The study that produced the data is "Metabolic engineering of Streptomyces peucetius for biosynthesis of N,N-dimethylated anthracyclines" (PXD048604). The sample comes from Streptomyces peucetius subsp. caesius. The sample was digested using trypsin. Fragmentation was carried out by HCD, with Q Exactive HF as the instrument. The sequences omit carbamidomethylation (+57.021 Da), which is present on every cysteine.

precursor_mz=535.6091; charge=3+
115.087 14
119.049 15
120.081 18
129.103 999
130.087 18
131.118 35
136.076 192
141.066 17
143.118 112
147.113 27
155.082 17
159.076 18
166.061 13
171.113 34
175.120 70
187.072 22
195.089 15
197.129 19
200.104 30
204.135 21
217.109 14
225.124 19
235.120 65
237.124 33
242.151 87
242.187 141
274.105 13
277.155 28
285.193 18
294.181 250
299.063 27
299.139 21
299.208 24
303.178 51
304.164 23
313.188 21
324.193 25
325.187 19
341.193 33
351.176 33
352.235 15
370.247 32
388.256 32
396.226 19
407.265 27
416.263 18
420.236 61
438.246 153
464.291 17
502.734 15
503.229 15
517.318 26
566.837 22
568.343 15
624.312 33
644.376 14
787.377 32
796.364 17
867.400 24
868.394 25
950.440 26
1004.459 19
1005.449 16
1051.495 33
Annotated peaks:
| m/z | ion |
|---|---|
| 129.103 | y(1)-H2O+ |
| 130.087 | y(1)-NH3+ |
| 136.076 | Imm-Y |
| 147.113 | y(1)+ |
| 200.104 | int. AAG |
| 204.135 | y(2)+ |
| 225.124 | b(2)-NH3+ |
| 242.151 | b(2)+ |
| 285.193 | a(3)+ |
| 313.188 | b(3)+ |
| 341.193 | y(3)+ |
| 420.236 | y(4)-H2O+ |
| 438.246 | y(4)+ |
| 624.312 | y(6)+ |
| 787.377 | y(7)+ |
| 950.440 | y(8)+ |
| 1051.495 | y(9)+ |
Best match: IQAAGITYYADPHGK [firm, 99%]
Modifications: none; Formula: C73H109N19O22; Monoisotopic mass: 1603.7995 Da; Matched intensity: 54%; Backbone bonds with an ion: 10 of 14; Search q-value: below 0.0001; Observed mass: 1603.805 Da; Residues whose order the peaks leave open: I1-Q2, A4-I6, A10-D11